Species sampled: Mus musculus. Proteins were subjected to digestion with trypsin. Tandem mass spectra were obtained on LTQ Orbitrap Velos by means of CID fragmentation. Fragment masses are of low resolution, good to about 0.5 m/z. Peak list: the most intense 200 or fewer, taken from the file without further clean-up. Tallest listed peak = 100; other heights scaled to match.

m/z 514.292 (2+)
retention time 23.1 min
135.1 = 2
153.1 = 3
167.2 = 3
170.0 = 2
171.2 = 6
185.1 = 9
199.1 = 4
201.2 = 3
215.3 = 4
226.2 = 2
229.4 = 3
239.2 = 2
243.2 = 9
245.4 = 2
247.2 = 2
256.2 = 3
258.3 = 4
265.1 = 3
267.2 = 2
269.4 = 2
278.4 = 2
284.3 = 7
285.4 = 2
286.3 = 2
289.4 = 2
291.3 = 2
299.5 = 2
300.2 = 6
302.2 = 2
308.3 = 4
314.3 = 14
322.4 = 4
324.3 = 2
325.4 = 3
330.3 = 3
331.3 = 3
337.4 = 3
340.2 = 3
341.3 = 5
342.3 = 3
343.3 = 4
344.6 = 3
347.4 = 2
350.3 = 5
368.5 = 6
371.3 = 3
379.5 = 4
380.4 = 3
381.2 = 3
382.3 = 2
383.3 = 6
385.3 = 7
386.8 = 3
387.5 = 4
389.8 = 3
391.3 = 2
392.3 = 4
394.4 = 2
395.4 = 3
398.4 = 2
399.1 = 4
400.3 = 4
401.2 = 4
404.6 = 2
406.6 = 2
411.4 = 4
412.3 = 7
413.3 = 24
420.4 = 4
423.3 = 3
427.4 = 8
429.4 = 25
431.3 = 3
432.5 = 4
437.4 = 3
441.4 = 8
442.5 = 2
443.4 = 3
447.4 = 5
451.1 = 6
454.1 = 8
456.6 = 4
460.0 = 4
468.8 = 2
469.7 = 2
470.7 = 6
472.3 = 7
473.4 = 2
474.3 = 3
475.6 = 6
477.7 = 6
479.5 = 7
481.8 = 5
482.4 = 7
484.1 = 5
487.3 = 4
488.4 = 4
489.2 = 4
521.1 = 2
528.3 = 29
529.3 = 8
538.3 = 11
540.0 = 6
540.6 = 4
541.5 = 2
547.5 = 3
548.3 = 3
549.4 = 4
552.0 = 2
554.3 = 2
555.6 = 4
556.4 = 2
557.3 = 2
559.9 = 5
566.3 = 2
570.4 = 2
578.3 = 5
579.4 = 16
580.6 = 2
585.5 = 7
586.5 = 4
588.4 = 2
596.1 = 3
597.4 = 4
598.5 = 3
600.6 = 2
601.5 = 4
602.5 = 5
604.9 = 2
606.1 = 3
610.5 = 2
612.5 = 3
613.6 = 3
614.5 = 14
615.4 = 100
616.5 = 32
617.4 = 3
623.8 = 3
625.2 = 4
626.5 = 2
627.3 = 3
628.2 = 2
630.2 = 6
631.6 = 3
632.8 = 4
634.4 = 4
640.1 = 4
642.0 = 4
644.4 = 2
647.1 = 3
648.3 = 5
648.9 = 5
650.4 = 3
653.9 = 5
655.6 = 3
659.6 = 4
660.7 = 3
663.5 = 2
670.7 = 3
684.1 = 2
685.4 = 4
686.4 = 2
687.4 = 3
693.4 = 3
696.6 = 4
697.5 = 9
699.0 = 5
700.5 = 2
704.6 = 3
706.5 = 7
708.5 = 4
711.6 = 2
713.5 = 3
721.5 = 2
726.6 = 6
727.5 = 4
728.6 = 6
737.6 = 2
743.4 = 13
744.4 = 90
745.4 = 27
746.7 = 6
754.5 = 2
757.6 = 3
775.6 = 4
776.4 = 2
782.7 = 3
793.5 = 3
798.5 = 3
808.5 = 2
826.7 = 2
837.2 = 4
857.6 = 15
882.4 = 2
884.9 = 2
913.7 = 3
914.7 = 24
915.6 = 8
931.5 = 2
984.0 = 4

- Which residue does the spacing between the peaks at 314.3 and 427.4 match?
  The residue mass of leucine or isoleucine (L/I) is 113.1, which matches the gap of 113.1.

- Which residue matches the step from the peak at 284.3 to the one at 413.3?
  Between the peaks lies a gap of 129.0, matching glutamate (E), for which the residue mass is 129.0.

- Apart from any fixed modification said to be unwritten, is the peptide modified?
  Yes, the peptide is modified: a heavy SILAC label on R9.

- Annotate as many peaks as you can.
  171.2 → b2
185.1 → y1
284.3 → b3
314.3 → y2
413.3 → b4
427.4 → y3
429.4 → y7^2+
528.3 → y4
529.3 → y4 isotope
601.5 → b6
615.4 → y5
616.5 → y5 isotope
744.4 → y6
745.4 → y6 isotope
857.6 → y7
914.7 → y8
915.6 → y8 isotope

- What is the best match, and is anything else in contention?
  LGIESTLER[+10.0083] (99%)

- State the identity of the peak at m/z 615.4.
  mz=615.4; ion=y5; description=the last 5 residues (STLER), charge 1+

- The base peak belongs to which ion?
  The peak at m/z 615.4 comes from y5, that is, the last 5 residues (STLER), charge 1+.

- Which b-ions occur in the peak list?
  b2, b3, b4 and b6.

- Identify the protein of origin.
  Eukaryotic translation initiation factor 4 gamma 1 (Eif4g1, Q6NZJ6), residues 1281 to 1289.